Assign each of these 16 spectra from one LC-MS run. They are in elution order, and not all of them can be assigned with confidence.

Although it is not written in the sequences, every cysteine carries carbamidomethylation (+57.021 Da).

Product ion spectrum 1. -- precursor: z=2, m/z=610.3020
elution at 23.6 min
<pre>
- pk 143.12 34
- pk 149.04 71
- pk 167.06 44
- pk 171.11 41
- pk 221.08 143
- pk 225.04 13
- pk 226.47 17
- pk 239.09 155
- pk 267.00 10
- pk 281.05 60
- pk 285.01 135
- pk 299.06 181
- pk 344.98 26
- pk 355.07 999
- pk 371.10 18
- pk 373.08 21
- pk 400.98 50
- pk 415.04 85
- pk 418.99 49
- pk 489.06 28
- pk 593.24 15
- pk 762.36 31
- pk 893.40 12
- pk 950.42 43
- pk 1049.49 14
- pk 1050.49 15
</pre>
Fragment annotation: 762.36 is y8, 893.40 is y9, 950.42 is y10, 1049.49 is y11, 171.11 is b2, 143.12 is a2, 1050.49 is y11 13C
Best match: AVVGMGSVDDAAK 90%
Share of listed intensity explained: 8%

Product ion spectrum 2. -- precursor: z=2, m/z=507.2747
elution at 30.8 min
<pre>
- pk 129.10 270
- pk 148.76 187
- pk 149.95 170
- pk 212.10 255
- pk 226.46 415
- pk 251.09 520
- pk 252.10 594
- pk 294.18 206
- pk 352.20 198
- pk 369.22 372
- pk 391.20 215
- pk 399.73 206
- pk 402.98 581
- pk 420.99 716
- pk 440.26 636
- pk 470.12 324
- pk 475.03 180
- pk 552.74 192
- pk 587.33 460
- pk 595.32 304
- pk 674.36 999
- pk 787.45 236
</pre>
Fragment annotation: 369.22 is y3, 440.26 is y4, 587.33 is y5, 674.36 is y6, 787.45 is y7, 352.20 is y3-NH3
Best match: EPISFAPPR 99%
Share of listed intensity explained: 35%

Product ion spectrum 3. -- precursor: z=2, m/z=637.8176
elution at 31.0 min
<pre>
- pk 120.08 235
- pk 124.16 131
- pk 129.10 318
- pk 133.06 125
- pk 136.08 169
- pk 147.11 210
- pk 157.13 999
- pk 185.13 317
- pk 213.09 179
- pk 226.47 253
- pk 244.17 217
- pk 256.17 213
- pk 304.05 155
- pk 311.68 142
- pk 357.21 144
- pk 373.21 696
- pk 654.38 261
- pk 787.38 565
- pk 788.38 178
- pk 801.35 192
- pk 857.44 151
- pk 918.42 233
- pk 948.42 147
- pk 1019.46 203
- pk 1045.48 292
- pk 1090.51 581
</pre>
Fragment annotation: 147.11 is y1, 373.21 is y3, 787.38 is y7, 918.42 is y8, 1019.46 is y9, 1090.51 is y10, 185.13 is b2, 256.17 is b3, 357.21 is b4, 129.10 is y1-H2O, 157.13 is a2, 213.09 is int. DP
Best match: AIATMGELDPEK 99%
Share of listed intensity explained: 64%

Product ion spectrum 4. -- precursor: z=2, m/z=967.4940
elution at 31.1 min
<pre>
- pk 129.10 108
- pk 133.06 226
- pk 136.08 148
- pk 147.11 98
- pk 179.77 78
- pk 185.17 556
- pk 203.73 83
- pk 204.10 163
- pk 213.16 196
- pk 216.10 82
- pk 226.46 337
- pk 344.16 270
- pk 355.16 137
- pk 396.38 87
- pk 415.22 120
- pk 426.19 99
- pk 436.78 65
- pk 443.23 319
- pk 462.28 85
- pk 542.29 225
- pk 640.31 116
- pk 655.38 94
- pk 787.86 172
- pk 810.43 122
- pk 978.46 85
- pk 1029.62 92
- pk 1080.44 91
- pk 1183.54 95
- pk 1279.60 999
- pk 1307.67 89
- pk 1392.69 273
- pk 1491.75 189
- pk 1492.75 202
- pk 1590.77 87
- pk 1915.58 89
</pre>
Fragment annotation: 810.43 is y8, 1279.60 is y13, 640.31 is y13 2+, 1392.69 is y14, 1491.75 is y15, 216.10 is b3, 344.16 is b4, 443.23 is b5, 542.29 is b6, 655.38 is b7, 426.19 is b5-NH3, 185.17 is int. VL-CO, 213.16 is int. VL, 355.16 is int. PADA, 1492.75 is y15 13C
Best match: SGAQVVLPADADGHAAGLER 90%
Share of listed intensity explained: 62%

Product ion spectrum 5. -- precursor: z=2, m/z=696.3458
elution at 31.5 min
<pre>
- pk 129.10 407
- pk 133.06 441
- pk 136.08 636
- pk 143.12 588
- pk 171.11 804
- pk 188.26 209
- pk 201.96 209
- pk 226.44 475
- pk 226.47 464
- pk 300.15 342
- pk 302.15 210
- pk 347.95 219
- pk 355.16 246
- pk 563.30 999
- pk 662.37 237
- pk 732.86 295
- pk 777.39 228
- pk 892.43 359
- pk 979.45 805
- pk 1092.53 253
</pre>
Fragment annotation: 563.30 is y5, 662.37 is y6, 777.39 is y7, 892.43 is y8, 979.45 is y9, 1092.53 is y10, 171.11 is b2, 300.15 is b3, 143.12 is a2, 136.08 is immonium Y
Best match: AVELSDDVPAYGR 99%
Share of listed intensity explained: 62%

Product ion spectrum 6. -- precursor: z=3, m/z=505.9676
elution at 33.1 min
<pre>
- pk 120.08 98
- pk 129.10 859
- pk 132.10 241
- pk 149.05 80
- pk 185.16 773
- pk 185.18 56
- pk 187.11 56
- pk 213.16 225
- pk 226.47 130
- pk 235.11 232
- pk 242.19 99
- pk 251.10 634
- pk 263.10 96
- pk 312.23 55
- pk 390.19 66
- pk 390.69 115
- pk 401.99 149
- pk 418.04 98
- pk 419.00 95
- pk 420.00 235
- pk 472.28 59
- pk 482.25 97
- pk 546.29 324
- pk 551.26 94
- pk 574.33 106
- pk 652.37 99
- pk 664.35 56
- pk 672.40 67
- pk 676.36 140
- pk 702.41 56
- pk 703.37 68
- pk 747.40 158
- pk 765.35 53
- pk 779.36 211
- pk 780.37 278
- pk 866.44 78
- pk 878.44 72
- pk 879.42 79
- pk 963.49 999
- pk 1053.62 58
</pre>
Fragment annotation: 574.33 is y5, 703.37 is y6, 866.44 is y7, 963.49 is y8, 482.25 is y8 2+, 546.29 is y9 2+, 652.37 is y11 2+, 213.16 is b2, 312.23 is b3, 185.16 is a2
Best match: LVVIKPYEASQLR 99%
Share of listed intensity explained: 37%

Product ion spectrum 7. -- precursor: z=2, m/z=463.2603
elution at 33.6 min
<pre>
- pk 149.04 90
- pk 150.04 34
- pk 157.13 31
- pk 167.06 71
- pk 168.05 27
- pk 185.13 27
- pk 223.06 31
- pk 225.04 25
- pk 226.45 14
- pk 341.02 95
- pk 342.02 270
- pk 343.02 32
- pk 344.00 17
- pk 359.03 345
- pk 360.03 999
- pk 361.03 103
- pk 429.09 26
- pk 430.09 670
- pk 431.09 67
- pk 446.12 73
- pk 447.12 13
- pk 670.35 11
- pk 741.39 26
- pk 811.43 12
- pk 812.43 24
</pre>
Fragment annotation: 670.35 is y6, 741.39 is y7, 812.43 is y8, 185.13 is b2, 157.13 is a2
Best match: IAAASFFAK 90%
Share of listed intensity explained: 4%

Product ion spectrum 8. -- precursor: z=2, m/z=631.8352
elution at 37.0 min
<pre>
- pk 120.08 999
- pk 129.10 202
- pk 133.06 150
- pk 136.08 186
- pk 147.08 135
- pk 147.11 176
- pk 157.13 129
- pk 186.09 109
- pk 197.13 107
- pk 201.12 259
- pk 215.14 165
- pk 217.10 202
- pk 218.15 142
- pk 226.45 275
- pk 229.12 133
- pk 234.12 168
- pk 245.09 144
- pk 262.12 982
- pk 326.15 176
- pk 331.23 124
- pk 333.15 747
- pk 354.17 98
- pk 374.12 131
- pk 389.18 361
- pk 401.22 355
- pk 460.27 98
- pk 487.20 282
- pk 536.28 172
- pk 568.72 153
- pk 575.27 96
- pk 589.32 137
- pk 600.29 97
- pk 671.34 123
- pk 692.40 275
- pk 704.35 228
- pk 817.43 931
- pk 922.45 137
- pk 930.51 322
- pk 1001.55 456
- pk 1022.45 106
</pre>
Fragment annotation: 147.11 is y1, 218.15 is y2, 331.23 is y3, 460.27 is y4, 589.32 is y5, 704.35 is y6, 817.43 is y7, 930.51 is y8, 1001.55 is y9, 262.12 is b2, 333.15 is b3, 129.10 is y1-H2O, 201.12 is y2-NH3, 245.09 is b2-NH3, 234.12 is a2, 186.09 is int. NA, 229.12 is int. ID, 374.12 is int. DEE, 487.20 is int. IDEE, 120.08 is immonium F
Best match: FNAIIDEEIAK 99%
Share of listed intensity explained: 66%

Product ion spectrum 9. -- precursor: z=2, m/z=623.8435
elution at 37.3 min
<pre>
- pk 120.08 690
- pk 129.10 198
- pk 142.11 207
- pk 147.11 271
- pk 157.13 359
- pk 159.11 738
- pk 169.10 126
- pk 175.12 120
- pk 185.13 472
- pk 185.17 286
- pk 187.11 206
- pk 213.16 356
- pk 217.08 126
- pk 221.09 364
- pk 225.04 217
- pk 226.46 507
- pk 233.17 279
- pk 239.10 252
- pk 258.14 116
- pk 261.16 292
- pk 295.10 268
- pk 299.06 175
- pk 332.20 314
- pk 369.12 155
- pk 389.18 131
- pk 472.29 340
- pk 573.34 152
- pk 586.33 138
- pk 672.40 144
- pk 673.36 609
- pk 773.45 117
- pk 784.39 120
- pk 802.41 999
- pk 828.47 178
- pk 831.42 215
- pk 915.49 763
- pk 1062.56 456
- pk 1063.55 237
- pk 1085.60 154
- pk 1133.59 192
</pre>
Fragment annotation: 175.12 is y1, 472.29 is y4, 586.33 is y5, 673.36 is y6, 802.41 is y7, 915.49 is y8, 1062.56 is y9, 1133.59 is y10, 185.13 is b2, 332.20 is b3, 784.39 is y7-H2O, 157.13 is a2, 217.08 is int. ES, 233.17 is int. FL-CO, 261.16 is int. FL, 120.08 is immonium F
Best match: IAFLESNPVTR 99%
Share of listed intensity explained: 52%

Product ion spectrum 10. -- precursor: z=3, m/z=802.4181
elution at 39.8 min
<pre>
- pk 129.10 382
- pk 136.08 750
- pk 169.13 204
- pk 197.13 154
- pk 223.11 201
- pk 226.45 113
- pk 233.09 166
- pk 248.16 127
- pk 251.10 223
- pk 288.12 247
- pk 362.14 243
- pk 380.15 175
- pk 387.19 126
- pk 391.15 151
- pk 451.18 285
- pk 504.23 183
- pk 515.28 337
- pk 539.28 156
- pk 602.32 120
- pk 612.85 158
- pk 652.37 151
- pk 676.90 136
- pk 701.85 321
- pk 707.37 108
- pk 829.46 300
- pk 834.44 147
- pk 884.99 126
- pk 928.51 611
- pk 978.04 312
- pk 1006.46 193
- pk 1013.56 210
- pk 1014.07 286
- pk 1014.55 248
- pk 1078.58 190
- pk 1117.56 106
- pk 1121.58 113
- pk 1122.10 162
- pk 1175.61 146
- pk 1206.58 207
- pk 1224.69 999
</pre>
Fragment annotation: 248.16 is y2, 829.46 is y7, 1014.55 is y9, 1224.69 is y11, 612.85 is y11 2+, 676.90 is y12 2+, 884.99 is y16 2+, 928.51 is y17 2+, 978.04 is y18 2+, 1013.56 is y19 2+, 1121.58 is y21 2+, 251.10 is b2, 380.15 is b3, 451.18 is b4, 129.10 is y1-H2O, 233.09 is b2-H2O, 362.14 is b3-H2O, 223.11 is a2, 288.12 is int. SEA, 387.19 is int. SEAV, 391.15 is int. STSD, 136.08 is immonium Y, 1014.07 is y19 2+ 13C
Best match: YSEAVSTSDLKPLGQPEIEITK 99%
Share of listed intensity explained: 69%

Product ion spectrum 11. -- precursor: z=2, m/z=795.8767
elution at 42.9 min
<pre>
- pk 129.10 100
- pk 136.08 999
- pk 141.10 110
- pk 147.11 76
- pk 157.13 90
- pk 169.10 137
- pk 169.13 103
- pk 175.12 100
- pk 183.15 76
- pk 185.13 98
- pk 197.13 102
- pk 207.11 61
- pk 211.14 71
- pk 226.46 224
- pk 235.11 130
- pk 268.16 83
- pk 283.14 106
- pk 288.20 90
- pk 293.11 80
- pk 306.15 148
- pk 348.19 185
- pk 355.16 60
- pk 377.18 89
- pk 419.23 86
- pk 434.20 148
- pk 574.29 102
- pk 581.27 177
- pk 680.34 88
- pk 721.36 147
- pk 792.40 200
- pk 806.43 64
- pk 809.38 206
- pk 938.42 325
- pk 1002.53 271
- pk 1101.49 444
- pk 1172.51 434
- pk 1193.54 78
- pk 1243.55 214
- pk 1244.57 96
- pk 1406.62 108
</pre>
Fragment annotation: 175.12 is y1, 377.18 is y3, 434.20 is y4, 581.27 is y5, 680.34 is y6, 809.38 is y7, 938.42 is y8, 1101.49 is y9, 1172.51 is y10, 1243.55 is y11, 1406.62 is y12, 185.13 is b2, 348.19 is b3, 419.23 is b4, 157.13 is a2, 207.11 is int. AY-CO, 235.11 is int. AY, 293.11 is int. YE, 306.15 is int. AYA, 136.08 is immonium Y
Best match: LAYAAYEEVFGSDR 99%
Share of listed intensity explained: 65%

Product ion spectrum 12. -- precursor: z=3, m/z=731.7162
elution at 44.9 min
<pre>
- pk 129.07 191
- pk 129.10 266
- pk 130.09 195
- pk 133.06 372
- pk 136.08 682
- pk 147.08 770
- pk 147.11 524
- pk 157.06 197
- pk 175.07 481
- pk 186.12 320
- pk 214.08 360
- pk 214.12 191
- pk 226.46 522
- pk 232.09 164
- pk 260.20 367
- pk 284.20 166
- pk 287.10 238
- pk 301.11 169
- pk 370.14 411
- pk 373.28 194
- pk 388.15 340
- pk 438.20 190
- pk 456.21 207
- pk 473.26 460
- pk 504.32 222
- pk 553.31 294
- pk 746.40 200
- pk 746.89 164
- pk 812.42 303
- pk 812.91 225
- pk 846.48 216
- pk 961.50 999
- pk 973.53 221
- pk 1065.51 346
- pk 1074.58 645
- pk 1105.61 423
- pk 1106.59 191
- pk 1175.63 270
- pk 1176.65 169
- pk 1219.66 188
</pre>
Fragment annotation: 1105.61 is y11, 553.31 is y11 2+, 1219.66 is y12, 812.42 is y16 2+, 214.12 is b2, 186.12 is a2
Best match: NVNLEFVSANPTGPIHIGGTR 60%

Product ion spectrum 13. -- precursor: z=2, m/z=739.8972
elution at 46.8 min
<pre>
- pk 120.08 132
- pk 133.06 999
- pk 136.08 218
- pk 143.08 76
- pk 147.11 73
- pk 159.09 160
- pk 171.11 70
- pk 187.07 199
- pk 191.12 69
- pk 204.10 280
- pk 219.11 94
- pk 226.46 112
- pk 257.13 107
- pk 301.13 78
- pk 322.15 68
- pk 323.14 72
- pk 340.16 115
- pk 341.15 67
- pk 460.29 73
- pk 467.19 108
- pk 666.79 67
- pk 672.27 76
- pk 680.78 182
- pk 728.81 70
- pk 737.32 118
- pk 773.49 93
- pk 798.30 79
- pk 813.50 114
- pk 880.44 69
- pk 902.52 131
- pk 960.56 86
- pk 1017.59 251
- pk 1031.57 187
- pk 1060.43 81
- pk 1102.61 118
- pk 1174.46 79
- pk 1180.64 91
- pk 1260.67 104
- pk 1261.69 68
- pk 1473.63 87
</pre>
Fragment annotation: 460.29 is y4, 773.49 is y7, 902.52 is y8, 1031.57 is y9, 1102.61 is y10, 1260.67 is y12, 219.11 is b2, 191.12 is a2, 120.08 is immonium F
Best match: FASAAEETLVALTR 90%
Share of listed intensity explained: 19%

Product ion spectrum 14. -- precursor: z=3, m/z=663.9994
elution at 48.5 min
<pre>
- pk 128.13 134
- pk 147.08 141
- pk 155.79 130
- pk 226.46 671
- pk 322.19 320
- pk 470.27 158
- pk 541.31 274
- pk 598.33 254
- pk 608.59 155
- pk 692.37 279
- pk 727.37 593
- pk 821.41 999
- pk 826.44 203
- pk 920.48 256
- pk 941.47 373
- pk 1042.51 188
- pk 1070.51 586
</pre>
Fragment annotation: 322.19 is y2, 692.37 is y5, 821.41 is y6, 920.48 is y7, 470.27 is b4, 541.31 is b5, 598.33 is b6, 727.37 is b7, 826.44 is b8, 941.47 is b9, 1070.51 is b10, 1042.51 is a10
Best match: RAEIAGEVDEVEEQLFR 99%
Share of listed intensity explained: 78%

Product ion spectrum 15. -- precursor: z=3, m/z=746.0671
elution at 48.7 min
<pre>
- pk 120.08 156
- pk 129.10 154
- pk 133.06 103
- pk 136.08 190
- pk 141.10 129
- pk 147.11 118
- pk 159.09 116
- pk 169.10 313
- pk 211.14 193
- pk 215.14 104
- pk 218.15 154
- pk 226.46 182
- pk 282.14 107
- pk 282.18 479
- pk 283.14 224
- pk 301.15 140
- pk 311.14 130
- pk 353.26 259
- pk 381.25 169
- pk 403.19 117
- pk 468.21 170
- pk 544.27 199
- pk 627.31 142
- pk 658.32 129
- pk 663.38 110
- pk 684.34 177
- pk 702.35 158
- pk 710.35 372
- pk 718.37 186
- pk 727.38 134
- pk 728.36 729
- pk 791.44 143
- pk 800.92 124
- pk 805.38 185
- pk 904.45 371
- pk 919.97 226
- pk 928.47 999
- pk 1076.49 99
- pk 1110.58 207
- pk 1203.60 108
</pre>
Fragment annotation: 147.11 is y1, 218.15 is y2, 800.92 is y15 2+, 928.47 is y18 2+, 169.10 is b2, 282.18 is b3, 381.25 is b4, 129.10 is y1-H2O, 141.10 is a2, 353.26 is a4, 468.21 is int. PGTPD, 120.08 is immonium F
Best match: APLVPGTPDPVKDADEVVAFAK 90%
Share of listed intensity explained: 38%

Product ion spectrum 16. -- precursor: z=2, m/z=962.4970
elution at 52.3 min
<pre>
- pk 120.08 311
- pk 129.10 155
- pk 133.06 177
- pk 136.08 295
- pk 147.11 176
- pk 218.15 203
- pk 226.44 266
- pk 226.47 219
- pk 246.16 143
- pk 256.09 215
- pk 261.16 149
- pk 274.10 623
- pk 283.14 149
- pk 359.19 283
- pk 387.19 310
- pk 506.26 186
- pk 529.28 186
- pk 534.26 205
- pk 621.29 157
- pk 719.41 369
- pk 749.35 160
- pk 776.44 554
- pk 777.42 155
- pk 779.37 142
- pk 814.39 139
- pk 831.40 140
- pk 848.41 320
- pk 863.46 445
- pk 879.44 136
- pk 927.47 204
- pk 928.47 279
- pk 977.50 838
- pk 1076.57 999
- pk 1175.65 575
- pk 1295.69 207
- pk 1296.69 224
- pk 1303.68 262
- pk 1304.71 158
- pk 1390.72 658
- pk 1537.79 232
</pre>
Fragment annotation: 147.11 is y1, 218.15 is y2, 719.41 is y7, 776.44 is y8, 863.46 is y9, 977.50 is y10, 1076.57 is y11, 1175.65 is y12, 1303.68 is y13, 1390.72 is y14, 1537.79 is y15, 274.10 is b3, 387.19 is b4, 534.26 is b5, 621.29 is b6, 749.35 is b7, 848.41 is b8, 129.10 is y1-H2O, 256.09 is b3-H2O, 359.19 is a4, 506.26 is a5, 120.08 is immonium F
Best match: ASDLFSQVVNSGPGSFLAK 99%
Share of listed intensity explained: 71%

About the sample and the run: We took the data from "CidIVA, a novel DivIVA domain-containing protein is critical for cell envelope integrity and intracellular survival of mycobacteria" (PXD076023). Sample details: organism: Mycobacterium smegmatis; material: cell lysate immunoprecipitate; treatment: anti-FLAG pull-down; time: 12 h growth. The sample was digested using trypsin. The instrument was orbitrap, and the fragmentation method was HCD.